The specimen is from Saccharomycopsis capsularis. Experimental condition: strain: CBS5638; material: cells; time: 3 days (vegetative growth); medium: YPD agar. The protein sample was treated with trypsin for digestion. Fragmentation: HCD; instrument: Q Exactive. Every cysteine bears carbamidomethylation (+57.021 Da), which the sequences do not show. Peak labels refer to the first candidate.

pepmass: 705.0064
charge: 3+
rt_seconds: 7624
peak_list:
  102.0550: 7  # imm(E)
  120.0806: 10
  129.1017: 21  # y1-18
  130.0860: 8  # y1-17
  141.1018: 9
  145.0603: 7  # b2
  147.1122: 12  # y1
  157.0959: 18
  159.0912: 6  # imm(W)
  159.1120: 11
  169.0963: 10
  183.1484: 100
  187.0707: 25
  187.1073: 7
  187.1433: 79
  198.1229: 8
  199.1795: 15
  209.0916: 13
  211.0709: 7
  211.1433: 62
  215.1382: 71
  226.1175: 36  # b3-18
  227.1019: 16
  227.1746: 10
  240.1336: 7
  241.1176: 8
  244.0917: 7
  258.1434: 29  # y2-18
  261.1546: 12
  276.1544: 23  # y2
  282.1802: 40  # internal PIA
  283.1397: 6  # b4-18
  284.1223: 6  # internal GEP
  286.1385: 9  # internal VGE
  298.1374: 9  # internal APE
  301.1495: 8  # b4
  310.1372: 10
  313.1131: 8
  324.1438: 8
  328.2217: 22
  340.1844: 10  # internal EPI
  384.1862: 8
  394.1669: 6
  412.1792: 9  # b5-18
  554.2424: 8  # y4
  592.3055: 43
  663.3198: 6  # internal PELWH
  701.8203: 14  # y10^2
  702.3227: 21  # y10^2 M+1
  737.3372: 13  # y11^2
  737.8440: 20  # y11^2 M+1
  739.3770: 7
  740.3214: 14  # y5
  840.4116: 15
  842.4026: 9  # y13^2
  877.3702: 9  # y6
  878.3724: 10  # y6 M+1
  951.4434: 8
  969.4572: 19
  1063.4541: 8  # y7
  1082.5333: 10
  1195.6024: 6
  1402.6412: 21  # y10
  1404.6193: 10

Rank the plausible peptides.
GSVGEPIAPELWHWYDEK
Posterior probability: 99%

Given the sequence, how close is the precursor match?
Theoretical m/z 705.0057; mass error +1.0 ppm.

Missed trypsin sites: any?
No site was missed.

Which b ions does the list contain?
b2 and b4.

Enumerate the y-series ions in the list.
y1, y2, y4, y5, y6, y7, y10, y11 and y13.